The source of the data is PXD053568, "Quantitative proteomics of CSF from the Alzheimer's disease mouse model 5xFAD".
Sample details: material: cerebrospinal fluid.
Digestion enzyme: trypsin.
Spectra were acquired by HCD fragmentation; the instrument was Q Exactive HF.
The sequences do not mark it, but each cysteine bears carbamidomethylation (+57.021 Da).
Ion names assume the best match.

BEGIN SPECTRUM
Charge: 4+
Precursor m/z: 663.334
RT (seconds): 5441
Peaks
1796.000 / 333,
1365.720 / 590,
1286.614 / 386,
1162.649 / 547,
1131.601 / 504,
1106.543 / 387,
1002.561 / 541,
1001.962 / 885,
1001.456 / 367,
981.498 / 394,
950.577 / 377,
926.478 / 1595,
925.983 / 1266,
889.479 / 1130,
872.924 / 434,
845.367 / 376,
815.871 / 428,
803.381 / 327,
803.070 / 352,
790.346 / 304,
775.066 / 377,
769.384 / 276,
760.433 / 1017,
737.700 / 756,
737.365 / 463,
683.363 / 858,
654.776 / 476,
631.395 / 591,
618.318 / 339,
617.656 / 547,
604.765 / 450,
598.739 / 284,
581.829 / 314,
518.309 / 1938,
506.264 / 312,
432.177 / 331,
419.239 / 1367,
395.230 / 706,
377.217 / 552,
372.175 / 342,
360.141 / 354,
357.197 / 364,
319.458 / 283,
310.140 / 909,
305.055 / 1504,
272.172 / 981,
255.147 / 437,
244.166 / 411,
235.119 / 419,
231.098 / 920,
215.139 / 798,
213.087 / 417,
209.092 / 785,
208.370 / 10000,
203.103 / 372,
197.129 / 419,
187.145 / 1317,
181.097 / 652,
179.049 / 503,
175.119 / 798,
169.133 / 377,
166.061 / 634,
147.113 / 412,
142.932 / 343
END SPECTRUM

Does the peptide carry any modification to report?
No modifications to list.

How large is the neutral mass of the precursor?
Using (m/z − 1.00728) × 4, the mass is 2649.307 Da.

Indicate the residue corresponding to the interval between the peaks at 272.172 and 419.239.
Between the peaks lies a gap of 147.067, matching phenylalanine (F), for which the residue mass is 147.068.

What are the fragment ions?
175.119: y1
272.172: y2
419.239: y3
518.309: y4
631.395: y5
760.433: y6
889.479: y7
1002.561: y8
1131.601: y9
1365.720: y11
683.363: y11^2
925.983: y15^2
617.656: y15^3
737.365: y18^3
775.066: y19^3
255.147: y2-NH3
981.498: y16-H2O^2
209.092: b2-H2O
310.140: b3-H2O
815.871: b14-H2O^2
1001.456: b17-H2O^2
1001.962: b17-NH3^2
357.197: internal PMK
360.141: internal TEE
372.175: internal EIE
737.700: y18^3 iso1
926.478: y15^2 iso1

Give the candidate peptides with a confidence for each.
EPTLTEEPMKEPHEIEEIVFPR [98%]

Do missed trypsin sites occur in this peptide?
Missed after K10; count 1.

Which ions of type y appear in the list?
y1, y2, y3, y4, y5, y6, y7, y8, y9, y11, y15, y18 and y19.

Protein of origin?
Cadherin-2 (Cdh2, P15116), residues 124 to 145.

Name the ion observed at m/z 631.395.
That's y5 at m/z 631.395, in other words the last 5 residues (IVFPR), charge 1+.